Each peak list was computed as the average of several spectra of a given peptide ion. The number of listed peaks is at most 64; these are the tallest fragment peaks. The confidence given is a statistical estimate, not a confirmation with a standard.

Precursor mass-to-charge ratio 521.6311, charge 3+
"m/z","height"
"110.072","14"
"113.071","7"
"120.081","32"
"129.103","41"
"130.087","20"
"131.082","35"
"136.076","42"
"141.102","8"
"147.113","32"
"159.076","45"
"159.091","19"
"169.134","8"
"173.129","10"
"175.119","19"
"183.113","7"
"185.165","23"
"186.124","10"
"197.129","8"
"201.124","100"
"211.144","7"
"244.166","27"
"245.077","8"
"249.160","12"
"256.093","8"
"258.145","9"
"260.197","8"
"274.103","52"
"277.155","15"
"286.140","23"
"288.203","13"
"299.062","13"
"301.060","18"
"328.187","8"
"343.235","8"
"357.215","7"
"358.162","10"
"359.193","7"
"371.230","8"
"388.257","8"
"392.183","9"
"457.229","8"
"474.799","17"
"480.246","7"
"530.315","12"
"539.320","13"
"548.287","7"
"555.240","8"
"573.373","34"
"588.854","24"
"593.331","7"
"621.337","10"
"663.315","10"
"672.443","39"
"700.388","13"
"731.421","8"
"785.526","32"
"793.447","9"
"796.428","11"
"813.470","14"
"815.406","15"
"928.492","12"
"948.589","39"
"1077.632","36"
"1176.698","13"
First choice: TGDIVEYLVKQIKG
Estimated confidence: 0.99
Formula: C71H119N17O22
Matched intensity: 44%
Bond coverage: 9 of 13
From protein: Proline--tRNA ligase (proS, P16659)
Protein positions: 559-572
Taxon: Escherichia coli
Assigned peaks:
m/z 573.373: y5
m/z 672.443: y6
m/z 785.526: y7
m/z 948.589: y8
m/z 474.799: y8^2+
m/z 1077.632: y9
m/z 539.320: y9^2+
m/z 1176.698: y10
m/z 588.854: y10^2+
m/z 731.421: y13^2+
m/z 159.076: b2
m/z 274.103: b3
m/z 186.124: y2-18
m/z 530.315: y9-18^2+
m/z 256.093: b3-18
m/z 131.082: a2
m/z 286.140: internal GDI
m/z 328.187: internal DIV
m/z 392.183: internal VEY
m/z 457.229: internal DIVE
m/z 136.076: imm Y

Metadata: Sampled organism(s): Escherichia coli. Precursor fragmentation: HCD.